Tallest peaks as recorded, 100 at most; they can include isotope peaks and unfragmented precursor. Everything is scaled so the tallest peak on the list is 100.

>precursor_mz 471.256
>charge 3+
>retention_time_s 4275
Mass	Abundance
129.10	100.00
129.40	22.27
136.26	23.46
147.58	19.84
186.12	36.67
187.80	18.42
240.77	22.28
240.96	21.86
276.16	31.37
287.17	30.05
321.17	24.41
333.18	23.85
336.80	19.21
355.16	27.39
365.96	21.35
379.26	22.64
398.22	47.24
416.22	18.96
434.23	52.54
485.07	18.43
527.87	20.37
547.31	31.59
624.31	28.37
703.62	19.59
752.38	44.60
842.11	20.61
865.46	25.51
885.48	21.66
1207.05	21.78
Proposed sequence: LFHPEQLITGKE
Conf.: 85%
Alternative assignments: IFHPEQLITGKE, probability 15%
The I/L forms fit the peaks equally well.
Explained intensity: 43%
Cleavages seen: 7 of 11
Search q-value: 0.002
Termini: one end was not made by the enzyme
Annotation (first sequence): 276.16: y2, 333.18: y3, 434.23: y4, 547.31: y5, 398.22: b3, 624.31: b5, 752.38: b6, 865.46: b7, 416.22: y4-H2O, 287.17: TGK internal, 355.16: PEQ internal

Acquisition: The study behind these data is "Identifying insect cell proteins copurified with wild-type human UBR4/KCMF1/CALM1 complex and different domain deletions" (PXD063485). Origin (species): Trichoplusia ni. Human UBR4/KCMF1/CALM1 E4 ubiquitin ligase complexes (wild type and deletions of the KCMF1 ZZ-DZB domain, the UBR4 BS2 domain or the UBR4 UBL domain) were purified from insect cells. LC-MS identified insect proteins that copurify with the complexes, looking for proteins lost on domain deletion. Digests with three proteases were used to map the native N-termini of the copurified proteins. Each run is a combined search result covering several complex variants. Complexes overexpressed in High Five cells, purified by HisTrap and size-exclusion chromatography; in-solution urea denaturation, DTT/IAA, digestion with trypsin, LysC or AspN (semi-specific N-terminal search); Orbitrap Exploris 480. Sample details: strain: High Five cells; material: purified recombinant human UBR4/KCMF1/CALM1 complex with copurified insect proteins; extract: HisTrap affinity and size-exclusion purification. Proteins were subjected to digestion with Asp-N. Tandem mass spectra were obtained on Orbitrap Exploris 480 by means of HCD fragmentation.